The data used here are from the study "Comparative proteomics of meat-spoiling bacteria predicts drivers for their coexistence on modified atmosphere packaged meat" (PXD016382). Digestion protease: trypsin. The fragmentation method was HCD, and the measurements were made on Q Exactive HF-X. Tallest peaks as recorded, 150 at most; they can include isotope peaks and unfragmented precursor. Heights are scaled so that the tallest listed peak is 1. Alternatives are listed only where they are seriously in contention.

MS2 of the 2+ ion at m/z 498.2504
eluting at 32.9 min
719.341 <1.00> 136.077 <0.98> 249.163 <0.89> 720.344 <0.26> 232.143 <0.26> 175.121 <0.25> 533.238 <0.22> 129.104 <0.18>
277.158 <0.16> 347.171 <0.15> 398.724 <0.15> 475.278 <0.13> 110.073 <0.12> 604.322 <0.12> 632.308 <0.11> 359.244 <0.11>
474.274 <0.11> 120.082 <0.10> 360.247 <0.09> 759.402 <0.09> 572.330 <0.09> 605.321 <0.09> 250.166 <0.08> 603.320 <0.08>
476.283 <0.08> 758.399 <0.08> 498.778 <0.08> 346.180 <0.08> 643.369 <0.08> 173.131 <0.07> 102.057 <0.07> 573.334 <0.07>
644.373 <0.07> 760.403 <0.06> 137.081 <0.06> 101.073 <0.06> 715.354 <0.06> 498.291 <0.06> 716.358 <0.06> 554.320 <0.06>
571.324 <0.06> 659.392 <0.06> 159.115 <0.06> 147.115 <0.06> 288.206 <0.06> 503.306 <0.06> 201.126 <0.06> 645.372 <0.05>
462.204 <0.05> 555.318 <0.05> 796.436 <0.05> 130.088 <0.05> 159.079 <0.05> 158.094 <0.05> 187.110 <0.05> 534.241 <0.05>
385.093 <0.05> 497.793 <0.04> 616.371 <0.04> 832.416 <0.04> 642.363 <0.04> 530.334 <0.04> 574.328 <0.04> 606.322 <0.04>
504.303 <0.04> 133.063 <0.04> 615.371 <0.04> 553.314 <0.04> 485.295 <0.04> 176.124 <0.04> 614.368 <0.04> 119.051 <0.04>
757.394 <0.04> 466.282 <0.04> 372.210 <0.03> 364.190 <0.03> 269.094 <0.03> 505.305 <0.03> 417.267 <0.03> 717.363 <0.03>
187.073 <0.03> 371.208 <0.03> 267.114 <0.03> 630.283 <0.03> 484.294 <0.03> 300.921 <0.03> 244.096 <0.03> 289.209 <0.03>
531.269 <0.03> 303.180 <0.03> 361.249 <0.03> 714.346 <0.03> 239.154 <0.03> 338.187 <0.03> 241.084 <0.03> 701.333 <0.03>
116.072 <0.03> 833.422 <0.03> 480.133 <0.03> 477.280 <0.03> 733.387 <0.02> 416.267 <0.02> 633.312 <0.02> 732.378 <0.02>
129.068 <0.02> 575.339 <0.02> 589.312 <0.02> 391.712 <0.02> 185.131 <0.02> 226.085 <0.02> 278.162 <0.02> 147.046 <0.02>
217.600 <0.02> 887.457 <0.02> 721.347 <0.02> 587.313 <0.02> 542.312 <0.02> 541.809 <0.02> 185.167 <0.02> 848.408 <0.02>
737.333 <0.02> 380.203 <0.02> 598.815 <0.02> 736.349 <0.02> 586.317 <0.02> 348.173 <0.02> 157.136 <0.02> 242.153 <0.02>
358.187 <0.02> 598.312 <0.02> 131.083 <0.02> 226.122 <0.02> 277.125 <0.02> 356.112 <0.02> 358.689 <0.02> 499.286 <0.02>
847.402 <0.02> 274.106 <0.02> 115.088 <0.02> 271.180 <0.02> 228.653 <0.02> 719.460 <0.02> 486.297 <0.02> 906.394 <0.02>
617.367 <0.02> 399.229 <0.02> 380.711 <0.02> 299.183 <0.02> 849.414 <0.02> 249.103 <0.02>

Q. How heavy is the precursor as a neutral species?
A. Neutral mass = 2 × (m/z − 1.00728) = 994.486 Da.

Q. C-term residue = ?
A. It is arginine (R).

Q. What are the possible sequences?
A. {"YISVADN(+0.98)GR": "99%"}

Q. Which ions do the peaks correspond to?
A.
| m/z | ion |
|---|---|
| 136.08 | imm. Y |
| 137.08 | imm. Y iso1 |
| 158.09 | y1-NH3 |
| 159.08 | int(AD-CO) |
| 159.12 | int(SV-CO) |
| 173.13 | int(IS-CO) |
| 175.12 | y1 |
| 176.12 | y1 iso1 |
| 187.07 | int(AD) |
| 187.11 | int(SV) |
| 201.13 | int(IS) |
| 232.14 | y2 |
| 249.16 | a2 |
| 250.17 | a2 iso1 |
| 277.16 | b2 |
| 278.16 | b2 iso1 |
| 346.18 | b3-H2O |
| 347.17 | y3 |
| 348.17 | y3 iso1 |
| 364.19 | b3 |
| 462.20 | y4 |
| 533.24 | y5 |
| 534.24 | y5 iso1 |
| 632.31 | y6 |
| 633.31 | y6 iso1 |
| 701.33 | y7-H2O |
| 719.34 | y7 |
| 720.34 | y7 iso1 |
| 721.35 | y7 iso2 |

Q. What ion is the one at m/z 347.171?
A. m/z: 347.171 | Ion: y3 | Description: the last 3 residues (NGR), charge 1+